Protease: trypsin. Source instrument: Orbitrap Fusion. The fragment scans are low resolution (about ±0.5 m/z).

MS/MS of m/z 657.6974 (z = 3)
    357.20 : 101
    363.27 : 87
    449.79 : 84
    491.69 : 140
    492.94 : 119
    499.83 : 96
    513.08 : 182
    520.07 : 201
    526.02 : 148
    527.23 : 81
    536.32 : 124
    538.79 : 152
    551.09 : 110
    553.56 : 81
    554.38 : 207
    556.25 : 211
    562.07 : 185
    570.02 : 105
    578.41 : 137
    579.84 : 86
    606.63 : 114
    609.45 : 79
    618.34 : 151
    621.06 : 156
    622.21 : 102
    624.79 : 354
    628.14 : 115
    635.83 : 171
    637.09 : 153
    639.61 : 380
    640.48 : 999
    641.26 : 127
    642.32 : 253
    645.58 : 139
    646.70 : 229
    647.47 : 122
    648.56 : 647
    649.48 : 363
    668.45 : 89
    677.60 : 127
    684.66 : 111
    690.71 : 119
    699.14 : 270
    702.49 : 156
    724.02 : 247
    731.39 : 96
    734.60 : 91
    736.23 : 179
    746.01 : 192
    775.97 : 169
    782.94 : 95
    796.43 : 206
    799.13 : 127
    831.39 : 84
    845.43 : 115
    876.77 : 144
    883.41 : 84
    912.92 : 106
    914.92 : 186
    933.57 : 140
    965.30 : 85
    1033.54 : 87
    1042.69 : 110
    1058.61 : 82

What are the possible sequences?
KVDVVIAAVSGSNIDDQLK
Confidence in the match: 99%
Also possible: none

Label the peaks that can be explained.
363.27 = b7^2, 538.79 = y10^2, 618.34 = y5, 621.06 = b13^2, 677.60 = b14^2, 731.39 = y6, 796.43 = b8, 845.43 = y7, 912.92 = b18^2 or y18-H2O^2

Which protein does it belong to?
NmrA-like domain-containing protein (KP509_07G010700, A0A8T2UIE2), residues 74 to 92.

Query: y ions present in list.
y5, y6, y7 and y10.

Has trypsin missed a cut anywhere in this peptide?
The sequence shows 1: after K1.

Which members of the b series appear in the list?
b7, b8, b13 and b14.